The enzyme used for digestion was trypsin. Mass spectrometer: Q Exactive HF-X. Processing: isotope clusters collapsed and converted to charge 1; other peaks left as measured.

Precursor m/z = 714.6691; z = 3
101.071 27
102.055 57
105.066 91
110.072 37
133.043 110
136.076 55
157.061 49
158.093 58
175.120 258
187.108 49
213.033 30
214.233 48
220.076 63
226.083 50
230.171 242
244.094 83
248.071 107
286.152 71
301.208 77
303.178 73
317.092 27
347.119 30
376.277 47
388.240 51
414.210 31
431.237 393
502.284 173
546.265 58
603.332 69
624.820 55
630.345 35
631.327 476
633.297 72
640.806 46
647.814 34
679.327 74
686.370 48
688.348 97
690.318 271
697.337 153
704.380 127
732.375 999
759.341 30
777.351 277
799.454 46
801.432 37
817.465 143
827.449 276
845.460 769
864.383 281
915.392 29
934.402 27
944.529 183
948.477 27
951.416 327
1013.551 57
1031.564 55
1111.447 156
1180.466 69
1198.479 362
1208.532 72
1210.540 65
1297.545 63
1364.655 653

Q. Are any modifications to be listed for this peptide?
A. Yes. Reportable: a TMT 6/10/11-plex tag on the N-terminus and carbamidomethylation on C9.

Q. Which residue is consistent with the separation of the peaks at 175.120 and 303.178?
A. A gap of 128.058 fits glutamine (Q), residue mass 128.059.

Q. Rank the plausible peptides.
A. [TMT6plex]-ASNETLVSC[Carbamidomethyl]SSSGSDQQR
Posterior probability: 99%
Could also be: none close

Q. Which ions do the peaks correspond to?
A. y1 (175.12), y2 (303.18), y3 (431.24), y4 (546.27), y5 (633.30), y6 (690.32), y7 (777.35), y8 (864.38), y9 (951.42), y10 (1111.45), y11 (1198.48), y12 (1297.55), b1 (301.21), b2 (388.24), b3 (502.28), b4 (631.33), b5 (732.38), b6 (845.46), b7 (944.53), b8 (1031.56), y1-NH3 (158.09), y2-NH3 (286.15), y3-NH3 (414.21), y7-H2O (759.34), y11-H2O (1180.47), b6-H2O (827.45), b8-H2O (1013.55), a4 (603.33), a5 (704.38), a6 (817.47), VS internal (187.11), SC[Carbamidomethyl]-CO internal (220.08), NE-H2O internal (226.08), NE internal (244.09), SC[Carbamidomethyl] internal (248.07), SGSD internal (347.12), immonium Q (101.07), immonium E (102.06), immonium C(cam) (133.04), tag ion (230.17)

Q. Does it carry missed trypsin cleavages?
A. No site was missed.

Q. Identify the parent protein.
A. Spermatogenesis-associated protein 33 (SPATA33, Q96N06), residues 93 to 110.

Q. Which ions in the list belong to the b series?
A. b1, b2, b3, b4, b5, b6, b7 and b8.